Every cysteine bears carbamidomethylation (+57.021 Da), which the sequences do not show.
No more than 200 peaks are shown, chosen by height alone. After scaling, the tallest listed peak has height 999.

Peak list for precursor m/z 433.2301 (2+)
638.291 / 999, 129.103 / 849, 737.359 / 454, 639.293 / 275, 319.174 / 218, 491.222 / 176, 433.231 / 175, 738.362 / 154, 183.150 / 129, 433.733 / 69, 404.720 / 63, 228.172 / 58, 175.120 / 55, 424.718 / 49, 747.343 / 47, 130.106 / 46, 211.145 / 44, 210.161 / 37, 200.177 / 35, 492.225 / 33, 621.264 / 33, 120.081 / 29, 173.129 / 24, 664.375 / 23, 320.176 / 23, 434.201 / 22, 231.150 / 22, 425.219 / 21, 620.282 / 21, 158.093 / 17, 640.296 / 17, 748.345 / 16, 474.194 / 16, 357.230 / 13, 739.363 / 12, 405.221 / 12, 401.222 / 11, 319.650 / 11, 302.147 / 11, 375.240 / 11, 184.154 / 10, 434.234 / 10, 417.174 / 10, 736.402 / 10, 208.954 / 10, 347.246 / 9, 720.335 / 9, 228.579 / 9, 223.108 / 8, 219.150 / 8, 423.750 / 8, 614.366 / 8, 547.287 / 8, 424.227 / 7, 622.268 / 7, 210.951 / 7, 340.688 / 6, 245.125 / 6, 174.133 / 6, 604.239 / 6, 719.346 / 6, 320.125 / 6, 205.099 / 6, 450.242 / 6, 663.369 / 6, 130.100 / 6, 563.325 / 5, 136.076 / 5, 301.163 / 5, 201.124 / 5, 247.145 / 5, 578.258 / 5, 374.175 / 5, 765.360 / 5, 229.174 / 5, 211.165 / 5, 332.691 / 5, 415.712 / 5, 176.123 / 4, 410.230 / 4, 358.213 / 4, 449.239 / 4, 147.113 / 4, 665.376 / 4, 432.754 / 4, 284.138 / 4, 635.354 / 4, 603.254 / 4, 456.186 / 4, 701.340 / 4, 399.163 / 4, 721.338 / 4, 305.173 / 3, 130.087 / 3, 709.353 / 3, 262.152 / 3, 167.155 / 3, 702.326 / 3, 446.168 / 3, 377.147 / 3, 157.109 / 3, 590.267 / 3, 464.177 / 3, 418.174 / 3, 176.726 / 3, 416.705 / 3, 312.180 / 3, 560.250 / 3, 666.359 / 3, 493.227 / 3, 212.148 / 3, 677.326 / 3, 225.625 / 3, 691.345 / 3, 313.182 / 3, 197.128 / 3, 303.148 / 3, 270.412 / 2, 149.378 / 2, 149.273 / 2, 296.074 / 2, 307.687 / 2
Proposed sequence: KVFGDGSR
Est. probability: 0.99
Alternative assignments: none in contention
Formula: C37H60N12O12
Precursor error: +0.3 ppm
Share of listed intensity explained: 68%
Bonds covered: 6 of 7
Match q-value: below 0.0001
Protein's organism: Homo sapiens
Measured neutral mass: 864.446 Da
Fragment matches: 120.081 F immonium, 157.109 y1-H2O, 158.093 y1-NH3, 175.120 y1, 176.123 y1 13C, 200.177 a2, 205.099 FG internal, 210.161 b2-H2O, 211.145 b2-NH3, 211.165 b2-H2O 13C, 212.148 b2-NH3 13C, 219.150 VF-CO internal, 228.172 b2, 229.174 b2 13C, 245.125 y2-NH3, 247.145 VF internal, 262.152 y2, 301.163 y3-H2O, 302.147 y3-NH3, 303.148 y3-NH3 13C, 319.174 y3, 319.650 y6++, 320.125 FGD internal, 320.176 y3 13C, 347.246 a3, 357.230 b3-H2O, 358.213 b3-NH3, 375.240 b3, 377.147 FGDG internal, 417.174 y4-NH3, 418.174 y4-NH3 13C, 424.227 precursor-H2O++, 424.718 precursor-NH3++, 425.219 precursor-NH3++ 13C, 433.231 precursor++, 433.733 precursor++ 13C, 434.234 precursor++ 13C2, 474.194 y5-NH3, 491.222 y5, 492.225 y5 13C, 493.227 y5 13C2, 547.287 b5, 620.282 y6-H2O, 621.264 y6-NH3, 622.268 y6-NH3 13C, 638.291 y6, 639.293 y6 13C, 640.296 y6 13C2, 691.345 b7, 719.346 y7-H2O, 720.335 y7-NH3, 721.338 y7-NH3 13C, 737.359 y7, 738.362 y7 13C, 739.363 y7 13C2

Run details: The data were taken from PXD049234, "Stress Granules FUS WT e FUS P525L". Taxon: Homo sapiens. Sample conditions: material: stress granule immunoprecipitate; genotype: FUS P525L; treatment: anti-GFP pull-down (GFP-G3BP1); stress: sodium arsenite 0.5 mM. Proteins were subjected to digestion with trypsin. Acquisition details: instrument Orbitrap Exploris 480, fragmentation HCD.